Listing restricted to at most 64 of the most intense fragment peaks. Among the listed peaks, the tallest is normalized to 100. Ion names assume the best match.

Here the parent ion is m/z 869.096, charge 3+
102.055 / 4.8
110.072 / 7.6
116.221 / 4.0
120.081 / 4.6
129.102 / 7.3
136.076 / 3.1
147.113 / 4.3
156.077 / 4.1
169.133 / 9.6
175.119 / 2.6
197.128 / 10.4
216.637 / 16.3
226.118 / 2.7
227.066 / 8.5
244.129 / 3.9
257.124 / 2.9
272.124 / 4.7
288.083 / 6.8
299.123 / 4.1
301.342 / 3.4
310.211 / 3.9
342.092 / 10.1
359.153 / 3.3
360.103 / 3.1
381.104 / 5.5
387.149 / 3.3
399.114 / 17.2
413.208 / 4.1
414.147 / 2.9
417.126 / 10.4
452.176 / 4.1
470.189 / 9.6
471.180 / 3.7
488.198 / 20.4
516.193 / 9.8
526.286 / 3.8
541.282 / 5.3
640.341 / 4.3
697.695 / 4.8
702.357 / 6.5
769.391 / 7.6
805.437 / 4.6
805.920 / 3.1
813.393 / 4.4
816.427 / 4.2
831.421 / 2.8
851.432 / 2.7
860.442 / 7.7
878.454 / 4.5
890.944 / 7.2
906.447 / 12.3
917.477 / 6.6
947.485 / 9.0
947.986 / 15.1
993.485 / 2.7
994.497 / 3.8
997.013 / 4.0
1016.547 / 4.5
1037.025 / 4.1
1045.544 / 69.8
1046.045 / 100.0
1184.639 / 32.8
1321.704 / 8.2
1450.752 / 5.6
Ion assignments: 102.055: a1, 110.072: imm. H, 175.119: y1, 227.066: b2-H2O, 272.124: internal-DGV, 288.083: internal-DDG, 310.211: internal-PVI, 342.092: b3-H2O, 360.103: b3, 387.149: internal-DDGV, 399.114: b4-H2O, 417.126: b4, 488.198: a5, 516.193: b5, 541.282: internal-PVICQ, 816.427: y7, 890.944: y16^2, 917.477: y8, 947.485: y17^2, 947.986: y17^2+i, 997.013: y18^2, 1016.547: y9, 1037.025: y19-NH3^2, 1045.544: y19^2, 1046.045: y19^2+i, 1184.639: y11, 1321.704: y12, 1450.752: y13
Match: EDDGVPVICQVEHPAVTGNLQTQR (prob. 99%)
Formula: C109H177N33O39S | Bond coverage: 13 of 23 | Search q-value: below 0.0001 | Protein: Cell adhesion molecule 1 (Cadm1, Q8R5M8) | Organism: Mus musculus

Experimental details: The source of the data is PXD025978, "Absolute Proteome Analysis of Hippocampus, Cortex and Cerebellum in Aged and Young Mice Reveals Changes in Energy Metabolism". Biological source: Mus musculus. Protease: trypsin. Fragmentation was carried out by HCD, with Q Exactive HF as the instrument.